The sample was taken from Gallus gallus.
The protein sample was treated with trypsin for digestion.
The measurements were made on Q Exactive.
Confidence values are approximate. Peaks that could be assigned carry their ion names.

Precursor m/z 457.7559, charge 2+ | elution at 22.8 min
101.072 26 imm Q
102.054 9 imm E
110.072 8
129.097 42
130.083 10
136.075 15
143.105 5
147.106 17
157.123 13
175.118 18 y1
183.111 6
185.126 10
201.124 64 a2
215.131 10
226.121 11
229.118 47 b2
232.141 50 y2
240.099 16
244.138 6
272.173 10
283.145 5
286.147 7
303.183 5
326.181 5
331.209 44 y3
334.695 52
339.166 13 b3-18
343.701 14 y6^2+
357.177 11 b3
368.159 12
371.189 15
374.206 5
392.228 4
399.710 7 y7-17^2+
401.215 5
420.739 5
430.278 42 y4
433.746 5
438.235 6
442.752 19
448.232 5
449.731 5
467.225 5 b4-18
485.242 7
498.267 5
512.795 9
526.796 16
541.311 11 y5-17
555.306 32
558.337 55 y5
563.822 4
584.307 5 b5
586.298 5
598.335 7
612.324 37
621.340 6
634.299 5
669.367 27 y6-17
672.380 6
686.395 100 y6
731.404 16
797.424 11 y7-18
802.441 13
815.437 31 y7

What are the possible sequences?
1. VEQQVVGR | 99%

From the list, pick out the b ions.
b2, b3 and b5.

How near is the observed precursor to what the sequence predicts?
Against the calculated m/z of 457.7563, the error is -1.0 ppm.

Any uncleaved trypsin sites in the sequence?
No.

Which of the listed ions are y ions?
y1, y2, y3, y4, y5, y6 and y7.